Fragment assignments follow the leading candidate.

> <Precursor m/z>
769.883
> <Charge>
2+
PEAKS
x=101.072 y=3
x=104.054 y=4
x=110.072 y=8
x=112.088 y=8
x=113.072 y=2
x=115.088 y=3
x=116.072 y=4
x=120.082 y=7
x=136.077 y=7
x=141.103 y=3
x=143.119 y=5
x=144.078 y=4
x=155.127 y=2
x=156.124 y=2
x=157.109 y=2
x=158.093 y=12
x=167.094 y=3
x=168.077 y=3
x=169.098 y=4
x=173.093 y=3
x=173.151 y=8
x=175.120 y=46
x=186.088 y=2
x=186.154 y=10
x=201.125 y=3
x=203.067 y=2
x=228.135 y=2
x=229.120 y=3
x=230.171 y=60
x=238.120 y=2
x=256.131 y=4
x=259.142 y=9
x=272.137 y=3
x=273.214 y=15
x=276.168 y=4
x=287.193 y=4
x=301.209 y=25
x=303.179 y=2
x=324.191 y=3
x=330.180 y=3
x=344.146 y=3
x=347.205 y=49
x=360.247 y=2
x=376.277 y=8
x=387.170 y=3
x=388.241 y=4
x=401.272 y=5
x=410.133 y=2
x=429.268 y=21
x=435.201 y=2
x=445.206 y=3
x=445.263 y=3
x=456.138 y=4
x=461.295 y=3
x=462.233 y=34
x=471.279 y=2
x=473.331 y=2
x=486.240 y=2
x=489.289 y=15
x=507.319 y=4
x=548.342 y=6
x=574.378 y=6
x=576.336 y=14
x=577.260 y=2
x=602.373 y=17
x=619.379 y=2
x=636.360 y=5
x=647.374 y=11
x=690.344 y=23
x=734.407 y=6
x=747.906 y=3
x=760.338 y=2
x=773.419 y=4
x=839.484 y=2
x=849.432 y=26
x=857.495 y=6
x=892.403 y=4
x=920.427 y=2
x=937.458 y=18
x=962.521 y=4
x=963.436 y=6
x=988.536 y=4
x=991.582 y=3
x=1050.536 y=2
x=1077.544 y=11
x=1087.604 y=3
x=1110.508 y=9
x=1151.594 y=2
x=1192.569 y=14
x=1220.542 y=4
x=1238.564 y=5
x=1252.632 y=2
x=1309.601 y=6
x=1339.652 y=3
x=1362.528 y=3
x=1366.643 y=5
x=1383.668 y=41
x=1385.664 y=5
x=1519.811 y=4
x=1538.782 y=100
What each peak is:
175.120 → y1
276.168 → y2
347.205 → y3
462.233 → y4
577.260 → y5
690.344 → y6
892.403 → y8
963.436 → y9
1110.508 → y10
1238.564 → y11
301.209 → b1
429.268 → b2
576.336 → b3
647.374 → b4
734.407 → b5
849.432 → b6
962.521 → b7
1077.544 → b8
1192.569 → b9
157.109 → y1-H2O
158.093 → y1-NH3
259.142 → y2-NH3
330.180 → y3-NH3
445.206 → y4-NH3
273.214 → a1
401.272 → a2
548.342 → a3
619.379 → a4
173.093 → internal AT
201.125 → internal DL-CO
203.067 → internal SD
229.120 → internal DL
344.146 → internal DLD
101.072 → imm(Q)
112.088 → imm(R-NH3)
120.082 → imm(F)
230.171 → intact tag
Likeliest peptide: (tmt)-AQFASDLDDATR
Confidence: 99%
Modified residues: a TMT 6/10/11-plex tag on the N-terminus | Bond coverage: 11 of 11 | Protein: ATP synthase subunit alpha (atpA, Q0K5M5) | Residues: 407-418 | Order not fixed by the main ion series: none

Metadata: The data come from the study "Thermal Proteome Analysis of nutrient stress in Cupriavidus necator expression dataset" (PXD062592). The sample originates from Cupriavidus necator H16. Sample conditions: strain: H16; material: cells. enzyme=trypsin. Source instrument: Q Exactive. Fragments with a clear isotope pattern were recalculated as singly charged ions.